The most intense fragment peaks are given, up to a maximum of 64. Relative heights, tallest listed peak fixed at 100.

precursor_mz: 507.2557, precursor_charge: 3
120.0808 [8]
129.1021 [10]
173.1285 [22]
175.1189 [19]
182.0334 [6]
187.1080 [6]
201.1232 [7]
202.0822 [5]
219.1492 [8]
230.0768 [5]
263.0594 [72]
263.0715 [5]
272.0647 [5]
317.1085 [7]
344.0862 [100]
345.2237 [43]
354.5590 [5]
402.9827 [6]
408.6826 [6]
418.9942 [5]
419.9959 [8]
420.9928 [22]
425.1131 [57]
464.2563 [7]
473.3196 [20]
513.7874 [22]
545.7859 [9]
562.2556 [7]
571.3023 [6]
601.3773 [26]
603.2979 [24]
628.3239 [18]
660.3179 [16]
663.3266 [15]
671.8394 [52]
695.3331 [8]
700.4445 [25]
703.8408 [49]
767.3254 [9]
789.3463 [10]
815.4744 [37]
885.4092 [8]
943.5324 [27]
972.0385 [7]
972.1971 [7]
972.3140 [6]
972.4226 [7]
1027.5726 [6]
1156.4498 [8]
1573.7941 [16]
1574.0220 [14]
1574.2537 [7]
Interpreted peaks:
a2 173.1285
y1 175.1189
b2 201.1232
int. SND 317.1085
y3 345.2237
y4 473.3196
y9-CH4SO++ 513.7874
y9++ 545.7859
y10-CH4SO++ 571.3023
y5 601.3773
y10++ 603.2979
y11-CH4SO++ 628.3239
y11++ 660.3179
y12-CH4SO++ 671.8394
y6 700.4445
y12++ 703.8408
y7 815.4744
y8 943.5324
Best candidate: ISNDM(+15.99)QDVQKGIR (99%)
Formula: C61H106N20O23S; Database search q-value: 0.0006; Source protein: Dynein heavy chain (SS50377_14661, V6LX80); Protein's organism: Spironucleus salmonicida; Measured neutral mass: 1518.745 Da; Residues whose order the peaks leave open: G11-I12

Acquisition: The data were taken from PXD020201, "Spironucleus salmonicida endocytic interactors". This sample is of Spironucleus salmonicida origin. Experimental condition: extract: native anti-HA co-immunoprecipitation eluate. Protease for the digest: trypsin. Mass spectrometer used: Orbitrap Fusion Lumos.